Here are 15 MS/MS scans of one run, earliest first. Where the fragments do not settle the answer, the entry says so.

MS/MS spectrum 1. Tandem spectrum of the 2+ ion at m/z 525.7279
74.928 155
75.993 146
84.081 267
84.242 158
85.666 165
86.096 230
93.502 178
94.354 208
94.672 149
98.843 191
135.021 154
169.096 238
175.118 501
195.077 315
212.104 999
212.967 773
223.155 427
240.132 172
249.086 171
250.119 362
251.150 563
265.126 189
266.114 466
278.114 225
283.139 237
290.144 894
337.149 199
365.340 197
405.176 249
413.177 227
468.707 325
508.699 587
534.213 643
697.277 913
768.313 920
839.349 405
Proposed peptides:
- NPAAYEN[Deamidated]DR, almost certain, 99%
Annotated peaks: 175.118 y1, 290.144 y2, 405.176 y3, 534.213 y4, 697.277 y5, 768.313 y6, 839.349 y7, 468.707 y8 2+, 212.104 b2, 283.139 b3, 195.077 b2-NH3, 265.126 b3-H2O, 266.114 b3-NH3, 337.149 b4-NH3, 169.096 PA internal, 240.132 PAA internal

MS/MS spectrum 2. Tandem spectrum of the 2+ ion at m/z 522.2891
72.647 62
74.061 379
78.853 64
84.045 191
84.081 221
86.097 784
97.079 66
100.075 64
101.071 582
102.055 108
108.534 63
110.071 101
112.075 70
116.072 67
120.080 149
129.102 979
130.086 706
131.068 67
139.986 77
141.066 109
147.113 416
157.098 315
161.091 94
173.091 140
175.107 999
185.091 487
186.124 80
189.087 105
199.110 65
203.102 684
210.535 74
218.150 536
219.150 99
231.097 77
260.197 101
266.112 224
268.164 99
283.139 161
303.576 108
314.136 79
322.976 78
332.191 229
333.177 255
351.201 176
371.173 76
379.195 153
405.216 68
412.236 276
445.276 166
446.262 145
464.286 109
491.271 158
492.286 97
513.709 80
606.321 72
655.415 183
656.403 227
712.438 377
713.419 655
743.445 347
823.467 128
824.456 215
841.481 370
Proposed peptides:
- TTQGPLIN[Deamidated]AK, more likely than not, 75%
- TTQ[Deamidated]GPLINAK, less likely, 20%
These differ only in where the modification sits.
Annotated peaks for the leading candidate: 147.113 y1, 218.150 y2, 333.177 y3, 446.262 y4, 656.403 y6, 713.419 y7, 841.481 y8, 203.102 b2, 129.102 y1-H2O, 130.086 y1-NH3, 824.456 y8-NH3, 185.091 b2-H2O, 314.136 b3-NH3, 74.061 a1, 175.107 a2, 268.164 GPL internal, 283.139 QGP internal, 84.045 imm(Q-NH3), 84.081 imm(K-NH3), 86.097 imm(L/I), 101.071 imm(Q)

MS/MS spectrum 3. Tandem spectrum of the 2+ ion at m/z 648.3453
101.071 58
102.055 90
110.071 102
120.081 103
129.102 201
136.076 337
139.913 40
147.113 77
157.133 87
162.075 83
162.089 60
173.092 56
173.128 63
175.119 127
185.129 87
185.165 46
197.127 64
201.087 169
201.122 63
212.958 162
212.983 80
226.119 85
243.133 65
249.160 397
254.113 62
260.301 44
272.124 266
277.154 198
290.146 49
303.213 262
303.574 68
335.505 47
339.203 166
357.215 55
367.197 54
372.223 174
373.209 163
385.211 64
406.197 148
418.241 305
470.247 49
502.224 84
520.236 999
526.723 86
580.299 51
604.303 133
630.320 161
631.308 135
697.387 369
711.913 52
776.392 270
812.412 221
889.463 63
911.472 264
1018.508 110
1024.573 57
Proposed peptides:
- EAAIVDPVQPQ[Deamidated]K, about even, 55%
- EAAIVDPVQ[Deamidated]PQK, about even, 40%
These differ only in where the modification sits.
Annotated peaks for the leading candidate: 147.113 y1, 373.209 y3, 697.387 y6, 812.412 y7, 911.472 y8, 1024.573 y9, 201.087 b2, 272.124 b3, 385.211 b4, 129.102 y1-H2O, 254.113 b3-H2O, 367.197 b4-H2O, 102.055 a1, 173.092 a2, 357.215 a4, 101.071 imm(Q)

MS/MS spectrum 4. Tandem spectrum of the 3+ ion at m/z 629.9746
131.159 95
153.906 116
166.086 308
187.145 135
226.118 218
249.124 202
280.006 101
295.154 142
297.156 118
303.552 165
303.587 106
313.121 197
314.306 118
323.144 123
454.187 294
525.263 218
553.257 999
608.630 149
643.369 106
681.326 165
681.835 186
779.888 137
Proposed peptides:
- GAGHMVPTDKPQAALTM[Oxidation]F, highly likely, 90%
Annotated peaks: 166.086 y1, 313.121 y2, 323.144 b4, 454.187 b5, 553.257 b6, 681.326 b14 2+, 249.124 y2-CH4SO, 779.888 b16-NH3 2+, 295.154 a4, 525.263 a6, 226.118 PQ internal, 297.156 PQA internal

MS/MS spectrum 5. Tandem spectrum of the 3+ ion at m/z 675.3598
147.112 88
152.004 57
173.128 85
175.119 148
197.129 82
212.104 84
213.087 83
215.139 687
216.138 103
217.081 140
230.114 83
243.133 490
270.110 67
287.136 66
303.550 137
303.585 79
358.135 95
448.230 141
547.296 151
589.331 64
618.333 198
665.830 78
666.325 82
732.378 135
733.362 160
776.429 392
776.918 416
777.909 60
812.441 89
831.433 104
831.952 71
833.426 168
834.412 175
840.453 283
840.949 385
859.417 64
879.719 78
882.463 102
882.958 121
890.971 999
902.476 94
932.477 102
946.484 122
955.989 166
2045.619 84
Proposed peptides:
- LETGAPRPPATVTN[Deamidated]AVSWR, more likely than not, 70%
- LETGAPRPPATVTNAVSWR isolated at M+1, less likely, 20%
Annotated peaks for the leading candidate: 175.119 y1, 448.230 y3, 547.296 y4, 618.333 y5, 733.362 y6, 834.412 y7, 776.918 y14 2+, 812.441 y15 2+, 840.949 y16 2+, 955.989 y18 2+, 243.133 b2, 882.463 y17-H2O 2+, 882.958 y17-NH3 2+, 902.476 b9-NH3, 215.139 a2, 212.104 TGA-H2O internal, 217.081 TN[Deamidated] internal, 230.114 TGA internal

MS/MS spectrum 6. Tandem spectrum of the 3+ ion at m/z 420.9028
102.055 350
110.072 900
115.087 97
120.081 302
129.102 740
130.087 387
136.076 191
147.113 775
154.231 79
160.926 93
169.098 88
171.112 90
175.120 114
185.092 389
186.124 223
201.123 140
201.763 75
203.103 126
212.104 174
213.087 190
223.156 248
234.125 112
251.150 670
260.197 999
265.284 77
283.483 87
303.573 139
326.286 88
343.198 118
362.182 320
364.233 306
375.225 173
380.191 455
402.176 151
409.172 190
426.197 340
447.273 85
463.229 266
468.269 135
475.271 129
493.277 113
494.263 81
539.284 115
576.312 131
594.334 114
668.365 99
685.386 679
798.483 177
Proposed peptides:
- T[Dehydrated]ELHIPNVDLK, about even, 45%
- TE[Dehydrated]LHIPNVDLK, about even, 45%
These differ only in where the modification sits.
Annotated peaks for the leading candidate: 147.113 y1, 260.197 y2, 375.225 y3, 685.386 y6, 343.198 y6 2+, 468.269 y8 2+, 213.087 b2, 463.229 b4, 576.312 b5, 129.102 y1-H2O, 130.087 y1-NH3, 668.365 y6-NH3, 185.092 a2, 212.104 PN internal, 223.156 LH-CO internal, 251.150 LH internal, 362.182 ELH-H2O internal, 364.233 LHI internal, 380.191 ELH internal, 426.197 PNVD internal, 493.277 ELHI internal, 539.284 PNVDL internal, 102.055 imm(E), 110.072 imm(H)

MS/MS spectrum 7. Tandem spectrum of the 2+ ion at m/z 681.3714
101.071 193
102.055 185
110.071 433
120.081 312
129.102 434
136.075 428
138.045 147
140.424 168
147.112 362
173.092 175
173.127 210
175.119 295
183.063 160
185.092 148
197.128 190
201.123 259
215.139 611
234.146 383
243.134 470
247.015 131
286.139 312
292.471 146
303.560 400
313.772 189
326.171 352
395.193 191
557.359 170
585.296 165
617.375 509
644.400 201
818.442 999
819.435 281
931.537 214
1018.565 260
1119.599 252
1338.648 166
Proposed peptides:
- ELTSIC[Propionamide]SPIISK, almost certain, 99%
Annotated peaks: 147.112 y1, 234.146 y2, 557.359 y5, 644.400 y6, 818.442 y7, 931.537 y8, 1018.565 y9, 1119.599 y10, 243.134 b2, 129.102 y1-H2O, 326.171 b3-H2O, 102.055 a1, 215.139 a2, 173.127 SI-CO internal, 185.092 SP internal, 201.123 SI internal

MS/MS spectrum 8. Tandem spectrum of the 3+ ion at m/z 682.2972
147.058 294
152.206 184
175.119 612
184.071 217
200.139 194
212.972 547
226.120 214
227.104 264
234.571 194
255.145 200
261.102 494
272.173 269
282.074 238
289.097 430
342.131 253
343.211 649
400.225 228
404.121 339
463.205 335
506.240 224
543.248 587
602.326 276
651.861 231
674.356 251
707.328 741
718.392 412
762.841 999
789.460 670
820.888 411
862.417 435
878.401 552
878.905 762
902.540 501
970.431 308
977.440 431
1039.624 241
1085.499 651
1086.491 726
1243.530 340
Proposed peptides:
- NC[Propionamide]DVQGLEHDMEEINAR isolated at M+1, almost certain, 98%
Annotated peaks: 175.119 y1, 602.326 y5, 862.417 y7, 977.440 y8, 1243.530 y10, 707.328 y12 2+, 820.888 y14 2+, 878.401 y15 2+, 289.097 b2, 404.121 b3, 762.841 y13-NH3 2+, 261.102 a2, 878.905 y15 2+ M+1

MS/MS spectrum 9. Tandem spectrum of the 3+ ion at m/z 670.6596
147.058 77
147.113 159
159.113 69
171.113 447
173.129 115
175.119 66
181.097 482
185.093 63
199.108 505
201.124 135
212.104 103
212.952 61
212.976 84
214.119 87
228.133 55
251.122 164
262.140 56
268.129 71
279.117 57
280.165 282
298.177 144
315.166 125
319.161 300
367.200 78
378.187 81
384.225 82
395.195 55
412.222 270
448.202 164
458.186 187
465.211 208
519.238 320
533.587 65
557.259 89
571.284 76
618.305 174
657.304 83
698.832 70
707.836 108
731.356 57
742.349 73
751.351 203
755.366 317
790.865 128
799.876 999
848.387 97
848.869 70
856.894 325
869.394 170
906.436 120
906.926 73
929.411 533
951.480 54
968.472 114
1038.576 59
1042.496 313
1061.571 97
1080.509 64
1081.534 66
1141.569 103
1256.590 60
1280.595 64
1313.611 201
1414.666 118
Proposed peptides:
- PTVNPSTGDVIC[Propionamide]HVAEGDK, almost certain, 99%
Annotated peaks: 147.113 y1, 262.140 y2, 319.161 y3, 448.202 y4, 519.238 y5, 618.305 y6, 755.366 y7, 378.187 y7 2+, 929.411 y8, 465.211 y8 2+, 1042.496 y9, 1141.569 y10, 571.284 y10 2+, 1256.590 y11, 1313.611 y12, 657.304 y12 2+, 1414.666 y13, 707.836 y13 2+, 751.351 y14 2+, 799.876 y15 2+, 856.894 y16 2+, 906.436 y17 2+, 199.108 b2, 298.177 b3, 412.222 b4, 869.394 b9, 968.472 b10, 1081.534 b11, 251.122 y5-H2O 2+, 698.832 y13-H2O 2+, 742.349 y14-H2O 2+, 790.865 y15-H2O 2+, 848.387 y16-NH3 2+, 181.097 b2-H2O, 280.165 b3-H2O, 395.195 b4-NH3, 171.113 a2, 384.225 a4, 173.129 TV-CO internal, 185.093 PS internal, 201.124 TV internal, 212.104 NP internal, 214.119 VN internal, 315.166 TVN internal, 458.186 PSTGD internal, 557.259 PSTGDV internal

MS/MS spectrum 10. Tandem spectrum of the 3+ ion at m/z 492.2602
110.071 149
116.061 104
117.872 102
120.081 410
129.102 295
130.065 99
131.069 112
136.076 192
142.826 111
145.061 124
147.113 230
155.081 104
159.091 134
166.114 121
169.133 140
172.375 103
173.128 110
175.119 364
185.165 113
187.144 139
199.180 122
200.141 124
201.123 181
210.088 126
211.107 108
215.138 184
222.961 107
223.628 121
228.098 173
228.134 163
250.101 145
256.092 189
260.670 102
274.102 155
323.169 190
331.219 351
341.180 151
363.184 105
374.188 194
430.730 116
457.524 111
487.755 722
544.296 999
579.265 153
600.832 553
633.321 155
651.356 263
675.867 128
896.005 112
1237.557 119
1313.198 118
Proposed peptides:
- DGTLLNLVSDDRR isolated at M+1, almost certain, 99%
Annotated peaks: 175.119 y1, 331.219 y2, 166.114 y2 2+, 223.628 y3 2+, 374.188 y6 2+, 430.730 y7 2+, 487.755 y8 2+, 544.296 y9 2+, 600.832 y10 2+, 651.356 y11 2+, 274.102 b3, 256.092 b3-H2O, 145.061 a2, 187.144 TL-CO internal, 215.138 TL internal, 228.134 LN internal

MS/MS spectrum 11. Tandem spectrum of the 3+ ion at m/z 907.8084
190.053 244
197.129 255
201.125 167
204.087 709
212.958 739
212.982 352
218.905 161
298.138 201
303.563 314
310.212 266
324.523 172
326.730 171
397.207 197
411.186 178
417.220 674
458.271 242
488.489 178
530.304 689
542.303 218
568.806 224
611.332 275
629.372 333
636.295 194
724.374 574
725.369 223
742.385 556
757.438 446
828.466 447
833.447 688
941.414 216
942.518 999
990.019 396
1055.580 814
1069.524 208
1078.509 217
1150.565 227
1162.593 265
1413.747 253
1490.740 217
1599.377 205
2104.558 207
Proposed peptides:
- AEPVLTMPN[Deamidated]TPPESSLLNAQVLNQR isolated at M+1, about even, 55%
- AEPVLTMPNTPPESSLLNAQVLNQR isolated at M+2, less likely, 35%
The 1 Da shift has two readings: isotope or deamidation.
Annotated peaks for the leading candidate: 417.220 y3, 530.304 y4, 629.372 y5, 757.438 y6, 828.466 y7, 942.518 y8, 1055.580 y9, 833.447 y15 2+, 990.019 y18 2+, 1162.593 y21 2+, 298.138 b3, 397.207 b4, 611.332 b6, 742.385 b7, 724.374 b7-H2O, 197.129 PV internal, 310.212 PVL internal, 411.186 PN[Deamidated]TP internal, 542.303 PVLTM internal

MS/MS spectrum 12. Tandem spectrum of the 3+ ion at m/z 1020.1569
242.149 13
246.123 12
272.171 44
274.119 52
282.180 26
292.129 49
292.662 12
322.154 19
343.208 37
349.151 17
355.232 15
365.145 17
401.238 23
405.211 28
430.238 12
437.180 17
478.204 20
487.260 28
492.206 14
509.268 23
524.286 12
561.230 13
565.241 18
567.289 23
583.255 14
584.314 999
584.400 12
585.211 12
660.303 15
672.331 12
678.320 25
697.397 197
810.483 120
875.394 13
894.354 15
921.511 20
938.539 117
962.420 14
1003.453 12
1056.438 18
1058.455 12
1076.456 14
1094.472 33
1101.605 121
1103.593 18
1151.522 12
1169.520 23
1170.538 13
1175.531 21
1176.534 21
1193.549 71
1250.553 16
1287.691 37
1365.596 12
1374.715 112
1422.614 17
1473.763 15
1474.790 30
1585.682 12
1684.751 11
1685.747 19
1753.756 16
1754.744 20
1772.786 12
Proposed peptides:
- VSITC[Propionamide]SGSSSNVGN[Deamidated]GYVSWYQLIPGSAPR, almost certain, 98%
Annotated peaks: 272.171 y2, 343.208 y3, 430.238 y4, 487.260 y5, 584.314 y6, 292.662 y6 2+, 697.397 y7, 810.483 y8, 938.539 y9, 1101.605 y10, 1287.691 y11, 1374.715 y12, 1473.763 y13, 401.238 b4, 1094.472 b11, 1193.549 b12, 1250.553 b13, 1365.596 b14, 1422.614 b15, 1585.682 b16, 1684.751 b17, 567.289 y6-NH3, 921.511 y9-NH3, 282.180 b3-H2O, 875.394 b9-H2O, 962.420 b10-H2O, 1076.456 b11-H2O, 1175.531 b12-H2O, 1176.534 b12-NH3, 1753.756 b18-H2O, 1754.744 b18-NH3, 242.149 QL internal, 246.123 SW-CO internal, 274.119 SW internal, 292.129 YQ internal, 355.232 QLI internal, 405.211 YQL internal, 437.180 SWY internal, 565.241 SWYQ internal, 1685.747 b17 M+1

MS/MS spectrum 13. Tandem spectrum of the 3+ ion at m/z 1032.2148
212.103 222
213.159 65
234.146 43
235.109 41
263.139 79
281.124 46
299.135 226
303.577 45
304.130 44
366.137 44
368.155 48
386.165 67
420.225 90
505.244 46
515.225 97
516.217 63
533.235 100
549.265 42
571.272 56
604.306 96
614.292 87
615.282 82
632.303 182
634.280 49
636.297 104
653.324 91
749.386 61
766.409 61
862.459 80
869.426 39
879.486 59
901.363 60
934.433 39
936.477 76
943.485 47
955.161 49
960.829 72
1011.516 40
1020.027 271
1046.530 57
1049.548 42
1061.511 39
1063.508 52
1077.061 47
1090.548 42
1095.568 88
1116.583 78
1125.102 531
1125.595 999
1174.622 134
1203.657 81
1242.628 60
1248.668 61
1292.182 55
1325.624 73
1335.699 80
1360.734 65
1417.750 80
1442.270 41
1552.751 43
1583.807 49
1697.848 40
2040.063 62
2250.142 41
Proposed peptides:
- LVPNSSFVPLPSSAIDHQIEVLLSEWSK isolated at M+2, about even, 55%
- LVPN[Deamidated]SSFVPLPSSAIDHQIEVLLSEWSK isolated at M+1, less likely, 30%
The 1 Da shift has two readings: isotope or deamidation.
Annotated peaks for the leading candidate: 234.146 y2, 420.225 y3, 549.265 y4, 636.297 y5, 749.386 y6, 862.459 y7, 1203.657 y10, 1583.807 y13, 1020.027 y18 2+, 1125.102 y20 2+, 1174.622 y21 2+, 960.829 y26 3+, 213.159 b2, 1011.516 y18-NH3 2+, 1116.583 y20-NH3 2+, 936.477 b18-H2O 2+, 281.124 PNS-H2O internal, 299.135 PNS internal, 386.165 PNSS internal, 533.235 PNSSF internal, 571.272 PSSAID internal, 632.303 PNSSFV internal, 1125.595 y20 2+ M+1

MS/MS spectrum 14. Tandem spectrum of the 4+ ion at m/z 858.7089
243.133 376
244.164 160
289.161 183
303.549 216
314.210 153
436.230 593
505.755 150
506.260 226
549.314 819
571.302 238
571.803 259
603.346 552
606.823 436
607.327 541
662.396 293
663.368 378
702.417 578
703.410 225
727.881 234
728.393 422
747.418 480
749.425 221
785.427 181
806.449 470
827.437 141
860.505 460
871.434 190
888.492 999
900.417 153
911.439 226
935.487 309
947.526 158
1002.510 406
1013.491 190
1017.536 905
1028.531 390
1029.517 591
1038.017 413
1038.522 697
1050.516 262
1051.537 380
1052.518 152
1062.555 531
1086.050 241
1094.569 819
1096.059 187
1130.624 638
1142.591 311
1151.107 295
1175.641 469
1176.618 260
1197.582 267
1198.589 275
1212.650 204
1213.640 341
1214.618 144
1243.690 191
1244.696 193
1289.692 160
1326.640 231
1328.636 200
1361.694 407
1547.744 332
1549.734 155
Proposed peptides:
- RYTLNVLSDLGEGEKVNDAIIIEWVNQTLK isolated at M+1, almost certain, 99%
Annotated peaks: 603.346 y5, 702.417 y6, 888.492 y7, 1017.536 y8, 1130.624 y9, 1243.690 y10, 747.418 b6, 860.505 b7, 947.526 b8, 1062.555 b9, 1175.641 b10, 1361.694 b12, 1547.744 b14, 1002.510 b18 2+, 1038.017 b19 2+, 1094.569 b20 2+, 1151.107 b21 2+, 436.230 y7-NH3 2+, 1176.618 y21-NH3 2+, 1029.517 b19-NH3 2+, 1086.050 b20-NH3 2+, 1142.591 b21-NH3 2+, 243.133 IE internal, 1038.522 b19 2+ M+1, 1244.696 y10 M+1

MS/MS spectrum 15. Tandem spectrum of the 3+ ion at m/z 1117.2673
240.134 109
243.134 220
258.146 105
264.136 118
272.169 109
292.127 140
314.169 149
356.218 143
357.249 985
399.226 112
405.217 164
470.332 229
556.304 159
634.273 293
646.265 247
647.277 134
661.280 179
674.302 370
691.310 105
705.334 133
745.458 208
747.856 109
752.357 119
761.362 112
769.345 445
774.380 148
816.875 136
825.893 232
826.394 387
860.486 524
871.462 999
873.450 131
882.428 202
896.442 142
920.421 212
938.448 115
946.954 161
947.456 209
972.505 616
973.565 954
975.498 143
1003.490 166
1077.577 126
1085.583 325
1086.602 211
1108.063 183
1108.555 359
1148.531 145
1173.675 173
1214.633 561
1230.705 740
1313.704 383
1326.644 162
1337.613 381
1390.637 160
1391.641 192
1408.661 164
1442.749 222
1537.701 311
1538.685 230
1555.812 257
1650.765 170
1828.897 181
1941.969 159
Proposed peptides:
- FIYETEHFNGVAELLEILGSIIN[Deamidated]GFALPLK isolated at M+1, highly likely, 90%
Annotated peaks: 357.249 y3, 470.332 y4, 745.458 y7, 860.486 y8, 973.565 y9, 1173.675 y11, 1230.705 y12, 920.421 b7, 1337.613 b11, 1408.661 b12, 1537.701 b13, 769.345 b13 2+, 1650.765 b14, 825.893 b14 2+, 882.428 b15 2+, 946.954 b16 2+, 1003.490 b17 2+, 1390.637 b12-H2O, 1391.641 b12-NH3, 816.875 b14-H2O 2+, 938.448 b16-NH3 2+, 240.134 LGS-H2O internal, 243.134 EL internal, 258.146 LGS internal, 314.169 AEL internal, 356.218 ELL internal, 399.226 IIN[Deamidated]G internal, 826.394 b14 2+ M+1, 947.456 b16 2+ M+1

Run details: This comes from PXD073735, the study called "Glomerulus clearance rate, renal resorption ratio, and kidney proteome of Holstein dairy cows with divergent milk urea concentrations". The sample was obtained from Bos taurus. Experimental condition: strain: German Holstein; material: kidney cortex and medulla; medium: total mixed ration, 15% crude protein. Peptides were generated by digestion with trypsin. What were the spectra measured on? Q Exactive HF.